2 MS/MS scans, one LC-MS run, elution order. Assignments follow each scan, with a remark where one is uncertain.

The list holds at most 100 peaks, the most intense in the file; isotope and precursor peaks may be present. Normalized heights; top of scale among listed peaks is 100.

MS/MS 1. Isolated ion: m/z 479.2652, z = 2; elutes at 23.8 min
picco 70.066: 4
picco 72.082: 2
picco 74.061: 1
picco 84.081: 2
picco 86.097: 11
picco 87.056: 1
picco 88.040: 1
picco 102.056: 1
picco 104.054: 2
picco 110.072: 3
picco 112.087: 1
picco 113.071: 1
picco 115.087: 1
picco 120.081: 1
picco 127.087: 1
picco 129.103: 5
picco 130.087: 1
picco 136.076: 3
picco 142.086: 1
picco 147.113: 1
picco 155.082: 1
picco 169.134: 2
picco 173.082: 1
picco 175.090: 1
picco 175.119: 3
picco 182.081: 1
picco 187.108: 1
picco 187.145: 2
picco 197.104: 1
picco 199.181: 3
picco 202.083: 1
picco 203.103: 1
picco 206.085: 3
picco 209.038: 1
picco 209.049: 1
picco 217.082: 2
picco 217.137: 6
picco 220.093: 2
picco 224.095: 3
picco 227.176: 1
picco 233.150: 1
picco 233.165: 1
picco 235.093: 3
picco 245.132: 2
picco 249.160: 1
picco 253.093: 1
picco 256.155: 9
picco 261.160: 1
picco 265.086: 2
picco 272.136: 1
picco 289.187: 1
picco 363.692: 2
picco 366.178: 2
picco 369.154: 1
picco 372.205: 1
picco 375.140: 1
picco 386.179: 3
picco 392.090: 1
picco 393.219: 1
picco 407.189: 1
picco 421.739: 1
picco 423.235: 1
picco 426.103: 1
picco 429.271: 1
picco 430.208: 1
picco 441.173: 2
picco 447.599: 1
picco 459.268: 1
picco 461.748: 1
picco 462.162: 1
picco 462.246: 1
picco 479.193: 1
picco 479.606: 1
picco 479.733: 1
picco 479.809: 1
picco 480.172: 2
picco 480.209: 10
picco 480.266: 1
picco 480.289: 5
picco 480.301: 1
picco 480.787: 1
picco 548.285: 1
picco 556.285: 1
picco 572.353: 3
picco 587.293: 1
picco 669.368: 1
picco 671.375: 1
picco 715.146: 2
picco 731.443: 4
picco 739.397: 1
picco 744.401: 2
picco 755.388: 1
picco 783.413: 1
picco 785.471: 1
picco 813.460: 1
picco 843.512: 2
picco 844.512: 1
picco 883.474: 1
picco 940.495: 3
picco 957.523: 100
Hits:
1. DGGRLGAVGR [leaning, 70%]
Peak identities: 72.082 -> Imm-V, 86.097 -> Imm-L/I, 88.040 -> a1, 112.087 -> Imm-R-NH3, 175.119 -> y1, 202.083 -> a3, 369.154 -> b4-NH3, 386.179 -> b4, 459.268 -> y5, 556.285 -> b6, 572.353 -> y6, 783.413 -> b9, 785.471 -> y8, 957.523 -> prec

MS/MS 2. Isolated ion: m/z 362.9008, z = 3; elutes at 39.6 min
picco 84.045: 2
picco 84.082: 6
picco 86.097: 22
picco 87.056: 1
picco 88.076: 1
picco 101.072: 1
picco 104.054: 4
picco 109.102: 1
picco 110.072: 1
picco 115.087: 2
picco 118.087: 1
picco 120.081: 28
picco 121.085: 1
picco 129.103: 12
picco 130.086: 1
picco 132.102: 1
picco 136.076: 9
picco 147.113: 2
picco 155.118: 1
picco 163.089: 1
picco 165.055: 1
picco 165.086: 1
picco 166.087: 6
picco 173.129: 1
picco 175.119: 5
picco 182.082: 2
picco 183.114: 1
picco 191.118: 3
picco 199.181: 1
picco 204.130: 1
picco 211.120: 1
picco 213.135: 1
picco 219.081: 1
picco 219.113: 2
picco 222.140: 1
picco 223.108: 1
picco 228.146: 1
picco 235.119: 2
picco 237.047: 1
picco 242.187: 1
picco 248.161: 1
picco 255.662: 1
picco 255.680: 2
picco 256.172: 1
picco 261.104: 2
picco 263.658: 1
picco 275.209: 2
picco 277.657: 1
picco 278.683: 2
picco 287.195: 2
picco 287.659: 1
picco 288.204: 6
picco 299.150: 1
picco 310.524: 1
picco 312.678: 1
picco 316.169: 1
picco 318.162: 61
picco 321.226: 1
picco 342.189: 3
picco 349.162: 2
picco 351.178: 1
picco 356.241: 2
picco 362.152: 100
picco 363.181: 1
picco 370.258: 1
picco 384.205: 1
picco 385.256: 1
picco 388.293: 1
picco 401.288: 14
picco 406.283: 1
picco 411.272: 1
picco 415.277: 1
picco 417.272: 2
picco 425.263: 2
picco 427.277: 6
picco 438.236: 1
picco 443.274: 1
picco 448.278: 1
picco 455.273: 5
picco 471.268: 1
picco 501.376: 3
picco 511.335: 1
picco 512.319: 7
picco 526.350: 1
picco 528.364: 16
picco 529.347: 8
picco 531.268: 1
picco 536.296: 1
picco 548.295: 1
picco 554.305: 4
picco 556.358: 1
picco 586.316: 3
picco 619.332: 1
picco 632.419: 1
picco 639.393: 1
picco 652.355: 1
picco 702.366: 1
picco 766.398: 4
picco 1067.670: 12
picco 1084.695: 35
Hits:
1. ARNIMLLKK [fairly confident, 90%]
Modified residues: none; Theoretical neutral mass: 1085.6743 Da; Precursor mass error: +5.7 ppm; Bond coverage: 7 of 8
Peak identities: 84.082 -> Imm-K-NH3, 86.097 -> Imm-L/I, 87.056 -> Imm-N, 104.054 -> Imm-M, 129.103 -> y1-H2O, 130.086 -> y1-NH3, 147.113 -> y1, 211.120 -> b2-NH3, 228.146 -> b2, 275.209 -> y2, 342.189 -> b3, 388.293 -> y3, 427.277 -> a4, 455.273 -> b4, 501.376 -> y4, 586.316 -> b5, 632.419 -> y5

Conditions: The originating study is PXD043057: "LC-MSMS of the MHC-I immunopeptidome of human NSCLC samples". The sample was prepared from Homo sapiens. Conditions of this sample: material: lung tumor tissue; clinical group: non-small cell lung carcinoma; extract: MHC class I immunoprecipitation (W6/32), eluted peptides. Proteolytic digestion was not part of the sample preparation. The instrument used was orbitrap.